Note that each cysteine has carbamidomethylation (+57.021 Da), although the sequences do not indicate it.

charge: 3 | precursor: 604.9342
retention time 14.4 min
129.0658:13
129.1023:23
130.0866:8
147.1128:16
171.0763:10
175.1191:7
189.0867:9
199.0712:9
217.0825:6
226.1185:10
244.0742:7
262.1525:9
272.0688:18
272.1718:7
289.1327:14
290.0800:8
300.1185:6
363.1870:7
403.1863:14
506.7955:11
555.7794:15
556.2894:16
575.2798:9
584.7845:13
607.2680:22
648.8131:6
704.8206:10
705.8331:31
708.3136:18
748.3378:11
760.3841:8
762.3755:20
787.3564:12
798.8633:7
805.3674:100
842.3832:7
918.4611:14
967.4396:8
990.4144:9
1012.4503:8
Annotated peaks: 175.12: y1 | 262.15: y2 | 607.27: y5 | 708.31: y6 | 805.37: y7 | 403.19: y7^2 | 918.46: y8 | 704.82: y12^2 | 748.34: y13^2 | 798.86: y14^2 | 842.38: y15^2 | 217.08: b2 | 787.36: y7-18 | 199.07: b2-18 | 300.12: b3-18 | 990.41: b9-18 | 189.09: a2 | 289.13: internal CK
Best match: ESTSSDCKLPTSEESR
Confidence: secure
Competing matches: none
Molecular formula: C70H117N21O33S; Calculated mass: 1811.7843 Da; Precursor error: -2.0 ppm; Matched intensity: 51%; Bonds covered: 10 of 15; Taxon: Homo sapiens; Observed mass: 1811.781 Da

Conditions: Species of origin: Homo sapiens. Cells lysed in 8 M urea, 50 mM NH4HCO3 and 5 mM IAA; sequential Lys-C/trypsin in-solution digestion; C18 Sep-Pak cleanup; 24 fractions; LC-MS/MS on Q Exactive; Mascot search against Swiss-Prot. Recorded for this sample: run type: fraction series; strain: MHCC97H; material: cells; health: hepatocellular carcinoma; method: Q Exactive, data-dependent LC-MS/MS; fraction: fraction 14. Tandem mass spectra were obtained by HCD.